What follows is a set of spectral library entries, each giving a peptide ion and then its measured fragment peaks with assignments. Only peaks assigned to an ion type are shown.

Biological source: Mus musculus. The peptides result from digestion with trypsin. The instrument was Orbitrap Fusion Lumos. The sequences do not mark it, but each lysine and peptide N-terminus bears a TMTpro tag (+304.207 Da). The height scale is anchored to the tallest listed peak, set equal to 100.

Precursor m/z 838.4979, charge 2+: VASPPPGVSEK
195.11|6 int PP
305.21|41 tag ion
351.20|6 int PPGV
376.29|55 a1
404.28|97 b1
448.26|8 int PPPGV
451.32|31 y1
475.32|64 b2
534.36|14 a3
544.34|20 b3-H2O
557.82|10 y8 2+
562.35|100 b3
580.36|8 y2
649.39|5 y3-H2O
667.39|35 y3
823.49|11 y5
920.54|39 y6
1017.59|70 y7
1114.64|68 y8
Confidence in the match: firm, 99%

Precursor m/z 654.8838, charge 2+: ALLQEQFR
120.08|31 imm. F
158.09|27 y1-NH3
175.12|87 y1
305.16|31 y2-NH3
305.21|49 tag ion
322.19|18 y2
348.26|25 a1
376.25|100 b1
450.25|61 y3
489.34|84 b2
579.29|14 y4
602.42|67 b3
707.35|17 y5
730.48|51 b4
820.43|26 y6
859.52|45 b5
933.52|49 y7
987.58|28 b6
Confidence in the match: firm, 99%

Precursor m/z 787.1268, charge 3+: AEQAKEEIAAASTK
305.21|23 tag ion
348.26|100 a1
376.25|12 b1
451.32|35 y1
505.29|12 b2
552.37|31 y2
639.40|20 y3
704.39|8 b4
710.44|20 y4
852.51|19 y6
965.60|6 y7
1223.68|6 y9
1394.78|27 b7
1507.86|8 b8
1578.90|12 b9
1649.93|8 b10
Confidence in the match: firm, 99%

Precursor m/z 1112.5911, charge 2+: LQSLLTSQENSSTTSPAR
175.12|21 y1
305.21|48 tag ion
326.18|27 y3-NH3
343.21|23 y3
390.30|42 a1
418.30|100 b1
430.24|18 y4
531.29|15 y5
546.36|56 b2
633.39|60 b3
718.48|25 a4
728.46|23 b4-H2O
746.47|75 b4
796.40|14 y15 2+
806.40|15 y8
859.55|62 b5
920.44|34 y9
960.60|23 b6
1049.48|22 y10
1103.58|29 parent-H2O 2+
1177.54|21 y11
1264.57|60 y12
1365.62|98 y13
1478.70|79 y14
1591.79|34 y15
1678.82|56 y16
1789.86|23 y17-NH3
1806.88|60 y17
Confidence in the match: firm, 99%